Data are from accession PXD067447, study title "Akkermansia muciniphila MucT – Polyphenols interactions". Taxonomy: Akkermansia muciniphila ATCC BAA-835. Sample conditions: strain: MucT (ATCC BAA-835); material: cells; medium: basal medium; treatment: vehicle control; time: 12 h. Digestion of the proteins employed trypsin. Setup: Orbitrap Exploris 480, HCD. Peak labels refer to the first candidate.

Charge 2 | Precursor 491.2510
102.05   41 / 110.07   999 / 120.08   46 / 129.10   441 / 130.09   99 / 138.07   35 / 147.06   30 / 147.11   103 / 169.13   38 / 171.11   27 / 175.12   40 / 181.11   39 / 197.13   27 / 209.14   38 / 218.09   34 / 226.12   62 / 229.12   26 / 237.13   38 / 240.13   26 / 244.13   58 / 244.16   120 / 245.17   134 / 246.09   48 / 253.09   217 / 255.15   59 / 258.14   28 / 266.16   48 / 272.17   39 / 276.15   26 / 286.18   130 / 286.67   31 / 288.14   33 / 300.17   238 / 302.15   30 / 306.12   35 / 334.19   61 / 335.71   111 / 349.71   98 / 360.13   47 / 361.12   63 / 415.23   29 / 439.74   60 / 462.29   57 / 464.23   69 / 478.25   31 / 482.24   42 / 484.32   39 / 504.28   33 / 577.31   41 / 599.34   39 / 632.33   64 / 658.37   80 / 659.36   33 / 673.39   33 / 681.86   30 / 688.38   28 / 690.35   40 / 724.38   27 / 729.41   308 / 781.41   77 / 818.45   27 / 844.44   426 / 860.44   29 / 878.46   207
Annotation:
| m/z | ion |
|---|---|
| 175.12 | y1 +R |
| 272.17 | y2 +P |
| 484.32 | y4 +VL |
| 658.37 | y5 +C(+71.04) |
| 729.41 | y6 +A |
| 844.44 | y7 +D |
| 253.09 | b2 +HD |
| 255.15 | y2-NH3 |
| 306.12 | b3-H2O |
| 482.24 | precursor-H2O^2 |
| 218.09 | AC(+71.04)-CO internal |
| 246.09 | AC(+71.04) internal |
| 110.07 | imm. H |
First choice: HDAC(+71.04)VLPR [90%]
Mods: propionamide on C4 | Calculated mass: 980.4862 Da | Cleavages seen: 6 of 7 | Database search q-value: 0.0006 | Protein's organism: Akkermansia muciniphila | Precursor neutral mass: 980.487 Da | Order not fixed by the main ion series: V5-L6